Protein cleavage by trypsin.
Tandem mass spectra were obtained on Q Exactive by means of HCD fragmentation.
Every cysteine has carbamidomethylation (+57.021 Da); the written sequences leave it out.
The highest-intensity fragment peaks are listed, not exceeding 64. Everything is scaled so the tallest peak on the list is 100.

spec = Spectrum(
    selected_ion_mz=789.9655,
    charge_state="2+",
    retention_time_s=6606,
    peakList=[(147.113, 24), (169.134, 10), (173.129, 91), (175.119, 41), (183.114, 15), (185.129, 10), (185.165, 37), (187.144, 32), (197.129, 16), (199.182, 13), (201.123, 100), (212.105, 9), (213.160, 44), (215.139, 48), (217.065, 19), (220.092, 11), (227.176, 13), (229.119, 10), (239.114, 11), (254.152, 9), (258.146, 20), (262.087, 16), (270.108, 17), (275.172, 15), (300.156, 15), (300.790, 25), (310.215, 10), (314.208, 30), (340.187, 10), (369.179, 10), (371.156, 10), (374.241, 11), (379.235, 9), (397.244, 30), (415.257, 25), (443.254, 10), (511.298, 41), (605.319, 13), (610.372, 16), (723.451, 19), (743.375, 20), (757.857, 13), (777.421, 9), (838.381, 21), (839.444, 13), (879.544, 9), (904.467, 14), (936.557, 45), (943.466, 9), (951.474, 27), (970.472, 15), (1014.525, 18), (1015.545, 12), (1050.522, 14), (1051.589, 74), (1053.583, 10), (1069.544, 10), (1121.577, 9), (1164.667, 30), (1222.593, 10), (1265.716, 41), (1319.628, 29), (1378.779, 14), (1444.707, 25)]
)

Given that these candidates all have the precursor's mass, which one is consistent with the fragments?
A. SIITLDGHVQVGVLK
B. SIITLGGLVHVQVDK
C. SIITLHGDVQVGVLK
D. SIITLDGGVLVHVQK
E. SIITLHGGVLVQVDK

Selected: D, SIITLDGGVLVHVQK.

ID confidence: secure, 99%
Explained peaks: 147.113 y1, 173.129 a2, 183.114 b2-H2O, 185.165 VL-CO internal, 187.144 IT-CO internal, 197.129 IT-H2O internal, 199.182 II-CO internal, 201.123 b2, 213.160 VL internal, 215.139 IT internal, 227.176 II internal, 229.119 LD internal, 258.146 y2-NH3, 275.172 y2, 314.208 b3, 374.241 y3, 397.244 b4-H2O, 415.257 b4, 511.298 y4, 610.372 y5, 723.451 y6, 879.544 y8, 936.557 y9, 1051.589 y10, 1164.667 y11, 1265.716 y12